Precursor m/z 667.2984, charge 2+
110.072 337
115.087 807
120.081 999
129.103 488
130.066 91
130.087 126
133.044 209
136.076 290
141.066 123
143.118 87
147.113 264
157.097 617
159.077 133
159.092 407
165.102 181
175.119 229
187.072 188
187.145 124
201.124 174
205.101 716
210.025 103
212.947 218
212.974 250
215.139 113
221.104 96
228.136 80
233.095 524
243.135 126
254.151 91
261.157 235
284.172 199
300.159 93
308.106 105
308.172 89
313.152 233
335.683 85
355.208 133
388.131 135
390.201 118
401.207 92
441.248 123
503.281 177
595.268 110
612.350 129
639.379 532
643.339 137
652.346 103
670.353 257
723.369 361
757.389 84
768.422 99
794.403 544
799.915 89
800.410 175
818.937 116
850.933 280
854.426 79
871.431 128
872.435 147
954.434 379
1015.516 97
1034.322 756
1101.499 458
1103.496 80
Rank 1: TMFC(cam)AGYLEGGK
Probability: 99%
Close rivals: none found
Formula: C58H88N14O18S2
Monoisotopic mass: 1332.5842 Da
Error: -1.5 ppm
Bonds covered: 8 of 11
Stretches of unproven order: T1-M2, G6-Y7
Peak labels: {"y1+": 147.113, "y3+": 261.157, "y4+": 390.201, "y5+": 503.281, "y7+": 723.369, "y8+": 794.403, "y9+": 954.434, "y10+": 1101.499, "b2+": 233.095, "y1-H2O+": 129.103, "y1-NH3+": 130.087, "a2+": 205.101, "imm(F)": 120.081, "imm(C(cam))": 133.044, "imm(Y)": 136.076}

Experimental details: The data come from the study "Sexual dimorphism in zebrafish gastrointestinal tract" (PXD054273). Species of origin: Danio rerio. The digestion used trypsin. Instrument = Q Exactive HF; fragmentation = HCD.